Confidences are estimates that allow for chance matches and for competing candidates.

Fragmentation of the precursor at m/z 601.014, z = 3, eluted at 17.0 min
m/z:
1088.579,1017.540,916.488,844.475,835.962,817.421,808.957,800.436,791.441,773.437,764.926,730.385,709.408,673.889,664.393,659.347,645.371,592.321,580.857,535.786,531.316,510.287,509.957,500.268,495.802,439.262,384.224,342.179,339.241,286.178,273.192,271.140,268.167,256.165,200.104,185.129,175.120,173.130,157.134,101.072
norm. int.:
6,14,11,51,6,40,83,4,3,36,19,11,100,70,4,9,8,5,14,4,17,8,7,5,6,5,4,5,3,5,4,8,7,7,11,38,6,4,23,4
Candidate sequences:
1) IAAQAGEVALGRPHALAR | almost certain
Formula: C78H133N27O22; Intensity explained: 74%; Cleavages seen: 10 of 17; Protein: Phosphomethylpyrimidine synthase (thiC, Q72C73); Taxon: Nitratidesulfovibrio vulgaris; Order taken from the database: G6-E7, V8-A9, G11-R12, P13-A17
Fragment ions: 101.07 immonium Q; 157.13 a2+; 175.12 y1+; 185.13 b2+; 200.10 internal AQ; 256.17 b3+; 271.14 internal AAQ; 342.18 internal AAQA; 384.22 b4+; 439.26 y8++; 495.80 y9++; 580.86 y11++; 664.39 y6+; 673.89 y13++; 709.41 y14++; 764.93 y15-NH3++; 773.44 y15++; 800.44 y16-NH3++; 808.96 y16++; 835.96 y17-NH3++; 844.48 y17++
Probable co-eluting peptide: IATVSAQGELGR (2+, m/z 601.33): 286.18 b3+; 659.35 y6+; 730.39 y7+; 817.42 y8+; 916.49 y9+; 1017.54 y10+; 1088.58 y11+

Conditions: The study's record names Nitratidesulfovibrio vulgaris str. Hildenborough and Methanococcus maripaludis S2. Recorded for this sample: material: whole cells; medium: CCMA medium, anaerobic, 37 °C; time: stationary phase. enzyme=trypsin. Spectra were acquired by HCD fragmentation; the instrument was Orbitrap Exploris 480.